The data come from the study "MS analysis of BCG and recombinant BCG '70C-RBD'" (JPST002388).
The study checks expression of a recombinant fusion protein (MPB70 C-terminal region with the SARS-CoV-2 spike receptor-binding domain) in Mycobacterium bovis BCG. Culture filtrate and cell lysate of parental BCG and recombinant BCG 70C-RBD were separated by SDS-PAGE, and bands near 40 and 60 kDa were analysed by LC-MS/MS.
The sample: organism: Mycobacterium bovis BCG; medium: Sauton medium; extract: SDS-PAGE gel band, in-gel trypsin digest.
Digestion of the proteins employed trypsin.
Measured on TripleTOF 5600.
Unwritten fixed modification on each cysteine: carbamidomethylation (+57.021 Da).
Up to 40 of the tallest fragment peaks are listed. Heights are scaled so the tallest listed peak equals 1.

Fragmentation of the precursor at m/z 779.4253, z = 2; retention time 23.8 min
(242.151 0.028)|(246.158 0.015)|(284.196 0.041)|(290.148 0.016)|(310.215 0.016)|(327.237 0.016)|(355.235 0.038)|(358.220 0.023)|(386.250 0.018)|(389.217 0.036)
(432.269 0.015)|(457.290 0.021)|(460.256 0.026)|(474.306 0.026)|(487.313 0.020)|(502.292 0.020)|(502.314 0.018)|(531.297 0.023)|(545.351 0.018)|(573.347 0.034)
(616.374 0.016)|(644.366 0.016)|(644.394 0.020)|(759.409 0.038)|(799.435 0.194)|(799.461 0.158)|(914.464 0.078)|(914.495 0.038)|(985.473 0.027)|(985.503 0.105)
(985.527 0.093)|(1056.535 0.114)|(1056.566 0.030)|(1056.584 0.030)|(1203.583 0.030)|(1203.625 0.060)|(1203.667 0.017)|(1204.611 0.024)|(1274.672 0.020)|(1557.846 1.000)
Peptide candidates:
* LGLAFAADPSQQLAR [0.99]
Calculated monoisotopic mass: 1556.8311 Da; Mass error: +3.2 ppm; Order not shown by the fragments: L1-L3, P9-L13, A14-R15
Interpreted peaks: [(242.15, "internal-GLA"), (246.16, "y2"), (284.20, "b3"), (290.15, "internal-AFA"), (327.24, "a4"), (355.24, "b4"), (389.22, "internal-GLAF"), (573.35, "b6"), (644.37, "b7"), (759.41, "b8"), (799.44, "y7"), (914.46, "y8"), (985.50, "y9"), (1056.54, "y10"), (1203.63, "y11"), (1274.67, "y12"), (1557.85, "precursor")]